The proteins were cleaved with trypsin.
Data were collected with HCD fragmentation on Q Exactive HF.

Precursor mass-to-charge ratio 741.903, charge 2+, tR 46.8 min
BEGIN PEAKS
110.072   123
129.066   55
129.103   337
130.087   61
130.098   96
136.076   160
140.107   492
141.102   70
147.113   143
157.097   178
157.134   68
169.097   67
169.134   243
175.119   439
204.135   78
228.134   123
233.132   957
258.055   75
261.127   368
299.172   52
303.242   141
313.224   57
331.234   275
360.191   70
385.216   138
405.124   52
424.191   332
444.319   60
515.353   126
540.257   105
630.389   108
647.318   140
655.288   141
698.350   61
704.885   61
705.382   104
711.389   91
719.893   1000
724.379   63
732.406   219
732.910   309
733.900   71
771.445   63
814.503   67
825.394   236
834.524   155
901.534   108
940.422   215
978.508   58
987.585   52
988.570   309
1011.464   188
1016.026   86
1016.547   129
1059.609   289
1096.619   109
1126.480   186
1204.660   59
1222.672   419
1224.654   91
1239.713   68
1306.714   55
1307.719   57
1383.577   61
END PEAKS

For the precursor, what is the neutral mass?
1481.791 Da, which is the difference m/z − 1.00728 multiplied by 2.

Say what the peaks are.
129.10: y1-H2O | 130.09: y1-NH3 | 136.08: immonium Y | 147.11: y1 | 233.13: a2 | 261.13: b2 | 313.22: y2-H2O | 331.23: y2 | 360.19: b3-CH4SO | 424.19: b3 | 444.32: y3 | 515.35: y4 | 630.39: y5 | 814.50: y6 | 901.53: y7 | 988.57: y8 | 1059.61: y9 | 1204.66: y10-H2O | 1222.67: y10

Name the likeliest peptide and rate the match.
M[Oxidation]IYASSK[Propionyl]DAIK[Propionyl]K
Estimated confidence: 0.90
Competing matches: none

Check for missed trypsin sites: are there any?
No, none.

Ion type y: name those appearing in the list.
y1, y2, y3, y4, y5, y6, y7, y8, y9 and y10.

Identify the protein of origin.
Cofilin-1 (CFL1, P23528), residues 115 to 126 (not unique: other genes encoding it, 2).

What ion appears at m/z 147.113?
The identity of the m/z 147.113 peak is y1: the last residue (K), charge 1+.